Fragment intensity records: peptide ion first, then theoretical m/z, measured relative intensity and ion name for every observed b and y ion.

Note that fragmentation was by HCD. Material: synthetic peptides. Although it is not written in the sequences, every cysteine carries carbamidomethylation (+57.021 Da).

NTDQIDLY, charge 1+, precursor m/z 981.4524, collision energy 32
216.098   999 (b2) | 459.183   959 (b4) | 331.125   500 (b3) | 572.267   310 (b5) | 687.294   160 (b6) | 182.081   60 (y1)

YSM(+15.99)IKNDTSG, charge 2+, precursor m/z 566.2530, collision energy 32
163.071   999 (y2) | 621.284   569 (y6) | 969.435   450 (b8) | 398.138   430 (b3) | 251.103   390 (b2) | 968.435   340 (y9) | 734.368   290 (y7) | 881.403   230 (y8) |
441.205   200 (y8(2+)) | 868.387   190 (b7) | 434.697   180 (b7(2+)) | 511.222   160 (b4) | 753.360   140 (b6)

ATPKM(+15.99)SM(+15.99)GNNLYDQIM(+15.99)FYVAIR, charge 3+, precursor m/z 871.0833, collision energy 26
915.476   999 (y7) | 1271.645   549 (y10) | 768.440   529 (y6) | 359.240   490 (y3) | 589.271   450 (b11(2+)) | 1028.560   430 (y8) | 1434.709   430 (y11) | 621.372   290 (y5) |
458.309   280 (y4) | 175.119   260 (y1) | 1156.618   240 (y9) | 532.729   230 (b10(2+)) | 173.092   170 (b2) | 288.203   160 (y2) | 1220.079   160 (y20(2+)) | 728.316   130 (b13(2+)) |
792.345   130 (b14(2+)) | 848.887   130 (b15(2+)) | 670.802   120 (b12(2+)) | 514.784   110 (y8(2+)) | 717.858   100 (y11(2+)) | 1064.450   100 (b10) | 1177.534   100 (b11) | 458.241   70 (y7(2+)) |
922.405   70 (b16(2+)) | 950.407   70 (b9) | 578.813   50 (y9(2+)) | 1077.471   50 (b18(2+)) | 1340.597   50 (b12) | 1455.624   50 (b13) | 1583.683   50 (b14) | 636.326   40 (y10(2+)) |
774.400   40 (y12(2+)) | 779.343   40 (b7) | 836.364   40 (b8) | 995.939   40 (b17(2+)) | 545.275   20 (b5) | 1162.523   20 (b20(2+))

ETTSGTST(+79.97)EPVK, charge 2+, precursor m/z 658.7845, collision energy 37
343.234   999 (y3) | 147.113   609 (y1) | 231.098   180 (b2) | 472.277   170 (y4) | 898.392   150 (y8) | 985.424   110 (y9) | 246.181   90 (y2)

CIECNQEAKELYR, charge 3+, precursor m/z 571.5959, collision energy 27
720.333   999 (y11(2+)) | 655.812   250 (y10(2+)) | 274.122   110 (b2) | 575.796   80 (y9(2+)) | 776.875   80 (y12(2+)) | 580.309   60 (y4) | 779.441   40 (y6) | 390.224   30 (y6(2+)) |
403.165   30 (b3) | 708.404   30 (y5) | 175.119   20 (y1) | 338.182   20 (y2) | 518.775   20 (y8(2+)) | 908.484   20 (y7) | 354.706   10 (y5(2+))

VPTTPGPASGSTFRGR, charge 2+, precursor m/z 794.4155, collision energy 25
595.307   999 (y12(2+)) | 744.881   905 (y15(2+)) | 696.355   484 (y14(2+)) | 1189.607   375 (y12) | 645.831   297 (y13(2+)) | 399.224   265 (b4) | 723.390   219 (y6) | 232.140   109 (y2) |
175.119   78 (y1) | 298.176   78 (b3) | 780.411   78 (y7) | 197.128   62 (b2) | 1035.533   62 (y10) | 553.298   47 (b6) | 1092.554   47 (y11) | 1356.691   47 (b14) |
867.443   31 (y8)

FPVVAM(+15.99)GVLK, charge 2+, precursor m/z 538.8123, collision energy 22
465.278   999 (y9(2+)) | 832.496   310 (y8) | 733.428   280 (y7) | 245.128   250 (b2) | 634.359   240 (y6) | 344.197   170 (b3) | 443.265   100 (b4) | 416.752   80 (y8(2+)) |
147.113   60 (y1) | 929.549   50 (y9) | 930.512   50 (b9) | 260.197   40 (y2) | 563.322   40 (y5) | 817.428   30 (b8) | 416.287   20 (y4) | 514.302   20 (b5) |
661.338   10 (b6)